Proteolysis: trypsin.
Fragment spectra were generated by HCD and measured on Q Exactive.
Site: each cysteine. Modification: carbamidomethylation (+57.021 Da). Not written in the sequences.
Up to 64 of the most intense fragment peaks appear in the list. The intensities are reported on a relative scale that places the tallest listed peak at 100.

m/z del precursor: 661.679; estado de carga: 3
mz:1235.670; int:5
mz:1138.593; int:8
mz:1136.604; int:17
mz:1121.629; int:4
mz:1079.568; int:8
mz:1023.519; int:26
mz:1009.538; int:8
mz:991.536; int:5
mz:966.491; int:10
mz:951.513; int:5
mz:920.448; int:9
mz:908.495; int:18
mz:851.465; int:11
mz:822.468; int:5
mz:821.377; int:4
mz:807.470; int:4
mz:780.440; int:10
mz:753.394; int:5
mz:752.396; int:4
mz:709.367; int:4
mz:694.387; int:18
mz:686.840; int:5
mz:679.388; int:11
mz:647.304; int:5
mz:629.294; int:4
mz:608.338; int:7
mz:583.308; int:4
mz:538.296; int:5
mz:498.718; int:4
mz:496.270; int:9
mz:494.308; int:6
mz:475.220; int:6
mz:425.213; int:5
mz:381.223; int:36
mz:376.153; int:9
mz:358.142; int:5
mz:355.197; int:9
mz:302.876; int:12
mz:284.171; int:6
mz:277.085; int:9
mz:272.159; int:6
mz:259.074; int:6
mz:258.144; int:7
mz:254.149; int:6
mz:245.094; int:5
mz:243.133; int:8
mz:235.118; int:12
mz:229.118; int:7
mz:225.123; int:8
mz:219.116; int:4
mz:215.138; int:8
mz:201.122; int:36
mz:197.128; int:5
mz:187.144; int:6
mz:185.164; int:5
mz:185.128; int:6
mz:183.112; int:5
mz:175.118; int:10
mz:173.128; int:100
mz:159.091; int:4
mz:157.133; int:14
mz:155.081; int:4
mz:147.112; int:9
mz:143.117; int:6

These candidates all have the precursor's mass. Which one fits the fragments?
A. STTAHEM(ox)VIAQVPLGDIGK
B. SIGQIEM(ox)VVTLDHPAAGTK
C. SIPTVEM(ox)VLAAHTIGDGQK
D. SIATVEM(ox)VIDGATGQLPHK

Answer D: SIATVEM(ox)VIDGATGQLPHK. Matched fragment ions of the b and y series: 1 for A, 3 for B, 2 for C and 13 for D.

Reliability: 0.99
Peak identities: 147.112 y1+, 157.133 internal-IA-CO, 173.128 a2+, 183.112 b2-H2O+, 185.128 internal-IA, 201.122 b2+, 229.118 internal-VE, 235.118 internal-PH, 254.149 b3-H2O+, 259.074 internal-EM(ox)-H2O, 272.159 b3+, 277.085 internal-EM(ox), 284.171 y2+, 355.197 b4-H2O+, 358.142 internal-VEM(ox)-H2O, 376.153 internal-VEM(ox), 381.223 y3+, 475.220 internal-VEM(ox)V, 494.308 y4+, 583.308 b6-H2O+, 679.388 y6+, 780.440 y7+, 851.465 y8+, 908.495 y9+, 1023.519 y10+, 1136.604 y11+, 1235.670 y12+